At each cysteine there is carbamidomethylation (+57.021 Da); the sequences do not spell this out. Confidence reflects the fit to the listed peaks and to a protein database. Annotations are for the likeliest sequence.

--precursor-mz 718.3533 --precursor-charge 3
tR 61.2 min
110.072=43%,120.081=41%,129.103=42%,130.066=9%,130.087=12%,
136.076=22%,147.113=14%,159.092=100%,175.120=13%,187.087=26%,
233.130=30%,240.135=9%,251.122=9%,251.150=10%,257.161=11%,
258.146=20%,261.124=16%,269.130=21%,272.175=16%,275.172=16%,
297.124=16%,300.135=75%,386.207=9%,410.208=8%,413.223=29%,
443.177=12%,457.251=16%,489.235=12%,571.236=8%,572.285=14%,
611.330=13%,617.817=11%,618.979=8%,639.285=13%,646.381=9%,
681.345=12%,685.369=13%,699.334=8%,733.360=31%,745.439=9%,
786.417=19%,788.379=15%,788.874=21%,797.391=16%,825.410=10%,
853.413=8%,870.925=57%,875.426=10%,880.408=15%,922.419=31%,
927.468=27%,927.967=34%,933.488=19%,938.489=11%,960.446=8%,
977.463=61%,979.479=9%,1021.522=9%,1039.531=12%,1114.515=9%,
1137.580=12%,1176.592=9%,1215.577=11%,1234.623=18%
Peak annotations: 110.07: Imm-H, 120.08: Imm-F, 129.10: y1-H2O, 130.09: y1-NH3, 136.08: Imm-Y, 147.11: y1, 159.09: Imm-W, 233.13: int(PY-CO), 251.15: int(HL), 257.16: y2-H2O, 258.15: y2-NH3, 261.12: int(PY), 275.17: y2, 300.14: b2, 386.21: y3-H2O, 413.22: b3, 443.18: int(PSEE), 489.24: y8^2+, 571.24: int(PSEEQ), 699.33: y6-H2O, 733.36: y12^2+, 788.38: y13-H2O^2+, 788.87: y13-NH3^2+, 797.39: y13^2+, 825.41: b6, 870.93: y14^2+, 875.43: b14^2+, 880.41: y7, 927.47: y15^2+, 927.97: y15^2+ iso1, 938.49: b7, 977.46: y8, 1021.52: b8-H2O, 1039.53: b8, 1114.52: y9, 1176.59: b9, 1215.58: y10
Proposed sequence: (+42.01)-AWLFQHLTHPYPSEEQK
Confidence: 0.99
Elemental formula: C101H141N25O28
Monoisotopic mass: 2152.0378 Da
Matched intensity: 71%
Backbone bonds with an ion: 12 of 16
Stretches of unproven order: A1-W2, Y11-E14

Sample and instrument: Organism: Homo sapiens. Proteins were digested with trypsin. Peptides were fragmented with HCD.